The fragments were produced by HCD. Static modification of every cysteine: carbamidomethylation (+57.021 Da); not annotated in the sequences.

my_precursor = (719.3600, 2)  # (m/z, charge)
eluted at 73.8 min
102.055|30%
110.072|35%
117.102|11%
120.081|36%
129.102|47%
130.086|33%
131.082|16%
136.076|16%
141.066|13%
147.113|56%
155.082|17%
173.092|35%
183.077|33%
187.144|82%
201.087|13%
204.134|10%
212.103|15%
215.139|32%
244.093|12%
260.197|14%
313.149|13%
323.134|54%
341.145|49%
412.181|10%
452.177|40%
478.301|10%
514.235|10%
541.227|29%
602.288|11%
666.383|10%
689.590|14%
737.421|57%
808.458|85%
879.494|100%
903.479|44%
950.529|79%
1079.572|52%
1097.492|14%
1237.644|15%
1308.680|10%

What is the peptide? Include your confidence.
EAGTEAAAATSFAIK
Confidence: fairly confident, 90%

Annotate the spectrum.
  147.113 y1
  260.197 y2
  478.301 y4
  666.383 y6
  737.421 y7
  808.458 y8
  879.494 y9
  950.529 y10
  1079.572 y11
  1237.644 y13
  1308.680 y14
  201.087 b2
  129.102 y1-H2O
  130.086 y1-NH3
  183.077 b2-H2O
  341.145 b4-H2O
  541.227 b6-H2O
  102.055 a1
  173.092 a2
  120.081 immonium F

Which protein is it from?
Kallistatin (SERPINA4, P29622), residues 372 to 386.

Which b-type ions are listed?
b2.

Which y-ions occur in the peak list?
y1, y2, y4, y6, y7, y8, y9, y10, y11, y13 and y14.